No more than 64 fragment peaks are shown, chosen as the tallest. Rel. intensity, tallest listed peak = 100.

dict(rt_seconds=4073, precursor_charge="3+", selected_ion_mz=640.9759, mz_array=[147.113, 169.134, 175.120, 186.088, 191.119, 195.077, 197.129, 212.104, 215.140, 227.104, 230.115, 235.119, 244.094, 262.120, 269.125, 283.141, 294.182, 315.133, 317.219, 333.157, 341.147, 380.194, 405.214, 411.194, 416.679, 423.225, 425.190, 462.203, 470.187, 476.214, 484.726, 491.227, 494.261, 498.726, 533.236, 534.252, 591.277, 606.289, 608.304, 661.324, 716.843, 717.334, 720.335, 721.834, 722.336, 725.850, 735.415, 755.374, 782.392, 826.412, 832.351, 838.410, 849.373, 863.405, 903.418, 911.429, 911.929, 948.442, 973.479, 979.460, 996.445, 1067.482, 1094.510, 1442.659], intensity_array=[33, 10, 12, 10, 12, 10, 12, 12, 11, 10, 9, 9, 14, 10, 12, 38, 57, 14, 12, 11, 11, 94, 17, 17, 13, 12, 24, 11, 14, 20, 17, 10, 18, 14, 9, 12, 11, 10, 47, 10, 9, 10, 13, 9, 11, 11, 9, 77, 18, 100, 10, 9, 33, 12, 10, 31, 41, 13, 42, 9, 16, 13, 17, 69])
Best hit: VPD[-18.0106]GKPENEFAFNAEFK - 80%
Peak annotations: 147.11 is y1, 169.13 is a2, 186.09 is int. NA, 195.08 is int. PD[-18.0106], 197.13 is b2, 227.10 is int. PE, 244.09 is int. EN, 262.12 is int. FN, 283.14 is int. D[-18.0106]GK, 294.18 is y2, 315.13 is int. NAE, 333.16 is b4-H2O, 341.15 is int. PEN, 380.19 is int. PD[-18.0106]GK, 405.21 is y3-H2O, 423.23 is y3, 470.19 is int. PENE, 494.26 is y4, 591.28 is y5-NH3, 606.29 is int. PD[-18.0106]GKPE, 608.30 is y5, 721.83 is y12^2, 722.34 is y12^2 13C, 755.37 is y6, 826.41 is y7, 911.43 is y16^2, 911.93 is y16^2 13C, 948.44 is b9, 973.48 is y8, 1442.66 is y12

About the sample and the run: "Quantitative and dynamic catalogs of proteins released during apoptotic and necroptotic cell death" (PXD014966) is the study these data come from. Organism of origin: Homo sapiens. Sample details: time: 7 h; method: label-free. The digestion used trypsin. Peptides were fragmented with HCD.